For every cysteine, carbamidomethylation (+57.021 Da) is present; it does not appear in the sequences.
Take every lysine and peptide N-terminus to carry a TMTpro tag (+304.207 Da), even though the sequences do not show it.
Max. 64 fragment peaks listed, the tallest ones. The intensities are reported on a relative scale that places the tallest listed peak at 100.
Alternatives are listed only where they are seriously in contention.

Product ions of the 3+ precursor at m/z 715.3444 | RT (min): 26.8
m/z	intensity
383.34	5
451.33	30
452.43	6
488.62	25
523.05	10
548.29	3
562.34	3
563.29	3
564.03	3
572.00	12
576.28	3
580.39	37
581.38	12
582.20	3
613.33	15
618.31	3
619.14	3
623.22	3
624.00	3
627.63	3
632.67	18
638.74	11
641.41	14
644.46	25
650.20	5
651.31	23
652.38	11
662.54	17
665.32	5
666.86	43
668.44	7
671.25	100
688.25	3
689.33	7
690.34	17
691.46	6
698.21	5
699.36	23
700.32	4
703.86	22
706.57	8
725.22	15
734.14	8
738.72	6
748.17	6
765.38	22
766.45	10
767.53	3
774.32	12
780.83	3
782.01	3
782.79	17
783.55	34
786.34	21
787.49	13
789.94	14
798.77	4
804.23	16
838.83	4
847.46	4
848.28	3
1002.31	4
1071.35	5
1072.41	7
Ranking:
- SS(ph)TGSPTS(ph)PINAEK: low, 55%
- S(ph)STGSPTS(ph)PINAEK: very low, 30%
- SST(ph)GSPTS(ph)PINAEK: very low, 10%
Neutral mass: 2143.011 Da
Fragment matches for the leading candidate:
451.33,y1
580.39,y2
651.31,y3
765.38,y4
572.00,y7^2+
671.25,y9^2+
804.23,b5
1002.31,b7
690.34,b10^2+
782.79,b12^2+
847.46,b13^2+
523.05,y7-98^2+
613.33,y8-18^2+
665.32,y10-98^2+
699.36,b4-18
786.34,b5-18
1071.35,b8-98
641.41,b10-98^2+
452.43,y1 M+1
581.38,y2 M+1
652.38,y3 M+1
700.32,b4-18 M+1
766.45,y4 M+1
787.49,b5-18 M+1

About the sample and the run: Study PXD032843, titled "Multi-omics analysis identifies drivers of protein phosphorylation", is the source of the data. The analysed material came from Mus musculus. Sample conditions: strain: Collaborative Cross strains (mixed in multiplex); material: kidney; treatment: fasted 6 hours; extract: Fe-NTA phosphopeptide enrichment; multiplexed samples: male and female mice of 58 Collaborative Cross strains plus pooled reference. Protease: Lys-C. Fragmentation was done with CID. Fragment m/z values are accurate only to about 0.5.